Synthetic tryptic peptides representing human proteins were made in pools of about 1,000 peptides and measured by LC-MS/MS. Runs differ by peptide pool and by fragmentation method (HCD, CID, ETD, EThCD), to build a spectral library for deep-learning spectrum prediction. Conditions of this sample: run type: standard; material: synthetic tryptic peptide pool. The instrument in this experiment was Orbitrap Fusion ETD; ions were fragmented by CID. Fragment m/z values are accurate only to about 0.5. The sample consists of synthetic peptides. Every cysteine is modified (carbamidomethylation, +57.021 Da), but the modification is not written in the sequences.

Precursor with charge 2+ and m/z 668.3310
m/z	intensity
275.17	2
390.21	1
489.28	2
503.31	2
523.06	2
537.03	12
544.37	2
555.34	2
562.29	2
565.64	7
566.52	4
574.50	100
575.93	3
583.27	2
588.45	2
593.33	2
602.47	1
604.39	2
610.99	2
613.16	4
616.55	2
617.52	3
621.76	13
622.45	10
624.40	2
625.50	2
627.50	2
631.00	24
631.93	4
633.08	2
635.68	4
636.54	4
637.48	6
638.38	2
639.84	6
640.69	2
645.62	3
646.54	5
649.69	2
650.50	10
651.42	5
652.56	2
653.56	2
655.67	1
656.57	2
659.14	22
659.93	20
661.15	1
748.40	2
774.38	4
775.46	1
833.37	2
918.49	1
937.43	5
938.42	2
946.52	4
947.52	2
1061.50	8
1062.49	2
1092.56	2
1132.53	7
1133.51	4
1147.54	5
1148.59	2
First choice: TSPLYDRLDAQG (99%)
Formula: C57H90N16O21
Precursor mass error: +0.6 ppm
Cleavages seen: 8 of 11
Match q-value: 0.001
Peak annotations: [(275.17, "y3+"), (562.29, "b5+"), (574.50, "y10++"), (621.76, "b11-H2O++"), (631.00, "b11++"), (774.38, "y7+"), (775.46, "y7+ isotope"), (833.37, "b7+"), (937.43, "y8+"), (938.42, "y8+ isotope"), (946.52, "b8+"), (947.52, "b8+ isotope"), (1061.50, "b9+"), (1062.49, "b9+ isotope"), (1132.53, "b10+"), (1133.51, "b10+ isotope"), (1147.54, "y10+"), (1148.59, "y10+ isotope")]